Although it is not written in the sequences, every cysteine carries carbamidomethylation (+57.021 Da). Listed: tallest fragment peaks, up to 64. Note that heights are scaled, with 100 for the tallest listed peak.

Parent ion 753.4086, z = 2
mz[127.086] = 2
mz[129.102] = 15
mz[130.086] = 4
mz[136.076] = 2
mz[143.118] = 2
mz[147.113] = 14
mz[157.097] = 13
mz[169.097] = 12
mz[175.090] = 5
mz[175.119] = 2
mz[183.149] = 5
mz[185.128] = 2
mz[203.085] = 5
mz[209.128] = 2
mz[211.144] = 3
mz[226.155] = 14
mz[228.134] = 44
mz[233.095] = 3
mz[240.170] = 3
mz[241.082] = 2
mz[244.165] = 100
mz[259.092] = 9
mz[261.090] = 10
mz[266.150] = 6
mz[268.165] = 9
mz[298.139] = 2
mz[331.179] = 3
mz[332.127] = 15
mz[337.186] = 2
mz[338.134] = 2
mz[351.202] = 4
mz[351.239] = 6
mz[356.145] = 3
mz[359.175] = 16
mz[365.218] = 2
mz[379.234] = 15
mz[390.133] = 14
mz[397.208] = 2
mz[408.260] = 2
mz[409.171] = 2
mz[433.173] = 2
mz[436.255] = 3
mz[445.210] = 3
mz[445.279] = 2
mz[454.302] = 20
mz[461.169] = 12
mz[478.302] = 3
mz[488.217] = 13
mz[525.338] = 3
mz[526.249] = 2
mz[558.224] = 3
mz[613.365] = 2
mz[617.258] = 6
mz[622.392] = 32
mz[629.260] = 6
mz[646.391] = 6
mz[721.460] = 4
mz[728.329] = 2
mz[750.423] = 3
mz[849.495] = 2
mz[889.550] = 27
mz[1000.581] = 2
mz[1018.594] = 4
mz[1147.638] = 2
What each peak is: 147.113 y1+ +K, 244.165 y2+ +P, 454.302 y4+ +PL, 525.338 y5+ +A, 622.392 y6+ +P, 721.460 y7+ +V, 889.550 y9+ +PA, 445.279 y9++, 1018.594 y10+ +E, 1147.638 y11+ +E, 157.097 b1+ +[Carbamyl]-I, 228.134 b2+ +A, 359.175 b3+ +M, 488.217 b4+ +E, 617.258 b5+ +E, 130.086 y1-NH3+, 226.155 y2-H2O+, 1000.581 y10-H2O+, 129.102 a1+, 331.179 a3+, 169.097 internal PA, 175.090 internal AM-CO, 183.149 internal PL-CO, 203.085 internal AM, 211.144 internal PL, 233.095 internal ME-CO, 241.082 internal EE-H2O, 259.092 internal EE, 261.090 internal ME, 266.150 internal PAP, 268.165 internal PAV, 298.139 internal EPA, 332.127 internal AME, 338.134 internal EEP-H2O, 356.145 internal EEP, 365.218 internal PAVP, 379.234 internal PAPL, 390.133 internal MEE, 397.208 internal EPAV, 436.255 internal PAVPA, 461.169 internal AMEE
Match: [Carbamyl]-IAMEEPAVPAPLPK - firm
Chemical formula: C68H112N16O20S; Bond coverage: 11 of 13; Source protein: Hematopoietic lineage cell-specific protein (HCLS1, P14317); Species: Homo sapiens; Neutral mass: 1504.803 Da; Residues the ladder does not order: P6-A7, P11-L12

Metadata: The sample originates from Homo sapiens. Conditions of this sample: clinical group: histologically normal; time: adult; material: CD4+ T cells; extract: basic reversed-phase peptide fractionation; method: basic reversed-phase fractionation, LTQ Orbitrap Elite; fraction: 07. Method used for fragmentation: HCD.